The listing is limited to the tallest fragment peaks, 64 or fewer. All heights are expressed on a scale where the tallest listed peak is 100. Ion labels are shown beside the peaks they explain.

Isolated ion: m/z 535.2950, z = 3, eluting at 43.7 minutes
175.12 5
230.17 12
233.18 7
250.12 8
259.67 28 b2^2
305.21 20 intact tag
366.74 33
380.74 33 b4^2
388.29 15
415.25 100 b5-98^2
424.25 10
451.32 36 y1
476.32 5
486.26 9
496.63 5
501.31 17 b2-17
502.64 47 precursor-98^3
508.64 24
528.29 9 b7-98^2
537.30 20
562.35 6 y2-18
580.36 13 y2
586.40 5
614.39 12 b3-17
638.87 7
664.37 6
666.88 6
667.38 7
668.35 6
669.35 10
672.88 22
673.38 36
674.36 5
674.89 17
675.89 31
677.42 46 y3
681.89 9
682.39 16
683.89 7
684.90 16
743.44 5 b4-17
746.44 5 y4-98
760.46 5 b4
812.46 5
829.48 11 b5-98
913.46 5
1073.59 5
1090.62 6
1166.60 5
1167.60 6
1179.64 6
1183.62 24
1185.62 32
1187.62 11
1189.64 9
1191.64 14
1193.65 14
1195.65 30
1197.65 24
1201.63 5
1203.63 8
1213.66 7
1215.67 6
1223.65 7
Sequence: [+304.2071]-GRIES[+79.9663]PEK[+304.2071]
Confidence: 0.99
PTMs: a TMTpro tag on the N-terminus, phosphorylation on S5 and a TMTpro tag on K8 | Chemical formula: C54[13C]14H117N14[15N]4O23P | Error: +0.3 ppm | Cleavages seen: 5 of 7 | Protein: SLIT-ROBO Rho GTPase-activating protein 3 (SRGAP3, O43295) | Measured neutral mass: 1602.863 Da

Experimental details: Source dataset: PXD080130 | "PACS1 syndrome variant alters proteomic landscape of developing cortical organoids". Species sampled: Homo sapiens. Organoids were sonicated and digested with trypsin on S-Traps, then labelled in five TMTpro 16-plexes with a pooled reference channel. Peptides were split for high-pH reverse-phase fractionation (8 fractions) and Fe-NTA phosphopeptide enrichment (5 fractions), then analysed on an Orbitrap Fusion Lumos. Conditions of this sample: material: cortical organoids. The sample was digested using trypsin. The mass spectrometer used was Orbitrap Fusion Lumos, with HCD as the fragmentation method.